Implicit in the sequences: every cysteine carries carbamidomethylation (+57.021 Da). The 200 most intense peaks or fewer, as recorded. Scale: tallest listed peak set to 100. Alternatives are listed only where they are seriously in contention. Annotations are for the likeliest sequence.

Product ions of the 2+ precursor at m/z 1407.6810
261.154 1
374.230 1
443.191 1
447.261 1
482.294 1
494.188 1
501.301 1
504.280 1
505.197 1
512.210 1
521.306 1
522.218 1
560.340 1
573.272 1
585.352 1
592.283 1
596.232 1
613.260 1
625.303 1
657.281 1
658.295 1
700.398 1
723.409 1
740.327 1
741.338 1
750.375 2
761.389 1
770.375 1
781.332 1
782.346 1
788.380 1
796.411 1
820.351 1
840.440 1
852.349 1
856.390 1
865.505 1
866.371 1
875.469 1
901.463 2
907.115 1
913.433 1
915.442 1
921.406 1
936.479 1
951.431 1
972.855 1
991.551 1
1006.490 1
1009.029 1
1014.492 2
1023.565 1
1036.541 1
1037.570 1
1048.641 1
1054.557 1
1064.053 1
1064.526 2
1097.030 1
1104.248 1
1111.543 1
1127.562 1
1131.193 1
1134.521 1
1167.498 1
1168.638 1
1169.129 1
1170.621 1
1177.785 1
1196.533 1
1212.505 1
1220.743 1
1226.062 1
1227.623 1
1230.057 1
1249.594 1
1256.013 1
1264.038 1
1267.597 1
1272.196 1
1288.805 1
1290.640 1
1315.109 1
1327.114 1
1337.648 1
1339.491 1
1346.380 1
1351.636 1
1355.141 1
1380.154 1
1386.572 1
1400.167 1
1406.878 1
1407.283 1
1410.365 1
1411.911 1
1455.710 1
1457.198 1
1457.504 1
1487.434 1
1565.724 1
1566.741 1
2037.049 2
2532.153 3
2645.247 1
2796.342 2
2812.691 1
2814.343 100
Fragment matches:
y2 +NK 261.154
y4 +FI 521.306
y6 +ND 750.375
y7 +Y 913.433
y8 +T 1014.492
y9 +L 1127.562
y10 +Y 1290.640
b7 788.380
b8 +L 901.463
b9 +Y 1064.526
b11 +GQ 1249.594
y4-NH3 504.280
b7-H2O 770.375
precursor 2814.343
Hits:
- LGLPEDYLYGQSTSYLTYNDFINK | 90%
Mods: none
Elemental formula: C130H188N28O42
Monoisotopic mass: 2813.3436 Da
Precursor mass error: +1.4 ppm
Intensity explained: 74%
Cleavages seen: 11 of 23
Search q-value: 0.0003
Protein match: DNA topoisomerase 2-alpha (Top2a, Q01320)
Protein positions: 677-700
Species: Mus musculus

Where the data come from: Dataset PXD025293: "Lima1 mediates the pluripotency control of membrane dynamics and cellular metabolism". Taxon: Mus musculus. Proximity-biotinylated lysates (1 mg) digested with LysC/trypsin; biotinylated peptides enriched with anti-biotin antibody beads; C18 Stage tips; nanoElute C18 90 min gradient; timsTOF Pro positive mode PASEF. The digestion used trypsin. The instrument was timsTOF Pro. The software merged each recognised isotope cluster into one peak at charge 1.